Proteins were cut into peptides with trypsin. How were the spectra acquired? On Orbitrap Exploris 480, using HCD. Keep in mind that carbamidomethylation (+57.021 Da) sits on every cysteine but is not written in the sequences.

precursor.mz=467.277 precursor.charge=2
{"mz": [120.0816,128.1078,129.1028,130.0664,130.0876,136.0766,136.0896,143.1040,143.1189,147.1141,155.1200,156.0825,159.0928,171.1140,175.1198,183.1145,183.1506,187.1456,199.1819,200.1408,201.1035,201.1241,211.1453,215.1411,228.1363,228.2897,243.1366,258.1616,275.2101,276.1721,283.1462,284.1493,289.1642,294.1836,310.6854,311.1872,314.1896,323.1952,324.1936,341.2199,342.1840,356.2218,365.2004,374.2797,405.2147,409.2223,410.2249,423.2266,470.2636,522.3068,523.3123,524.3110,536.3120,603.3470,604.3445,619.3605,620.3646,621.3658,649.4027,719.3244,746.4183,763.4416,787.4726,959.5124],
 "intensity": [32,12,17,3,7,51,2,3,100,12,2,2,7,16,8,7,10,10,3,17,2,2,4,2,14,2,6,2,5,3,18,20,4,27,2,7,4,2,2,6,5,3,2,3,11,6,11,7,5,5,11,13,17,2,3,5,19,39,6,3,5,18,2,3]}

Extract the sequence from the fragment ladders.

The 2+ precursor at m/z 467.277 corresponds to a neutral mass of 932.539 Da.

In the y series, reading runs from the C-terminus and begins at water plus a proton (19.018):
y1 147.1141: +128.0963 = K
y2 294.1836: +147.0695 = F
y3 423.2266: +129.0430 = E
y4 536.3120: +113.0854 = L/I
y5 649.4027: +113.0907 = L/I
y6 763.4416: +114.0389 = N
End of the y ladder to MH+: 170.11 = tentatively A + V, or G + L/I, order unknown

Combined: <gap 170.11>NLLEFK. These steps give only the mass of each gap. L is written for L/I.

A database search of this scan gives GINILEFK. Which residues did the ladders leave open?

170.11 Da is GI, whose residues add up to 170.106.
The whole peptide comes to 932.533 Da, against 932.539 measured.

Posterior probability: 0.99
Ion assignments: 120.08 = immonium F, 129.10 = y1-H2O, 130.09 = y1-NH3, 143.12 = a2, 147.11 = y1, 171.11 = b2, 276.17 = y2-H2O, 294.18 = y2, 341.22 = int. INI, 356.22 = int. ILE, 405.21 = y3-H2O, 423.23 = y3, 470.26 = int. NILE, 536.31 = y4, 649.40 = y5, 746.42 = y6-NH3, 763.44 = y6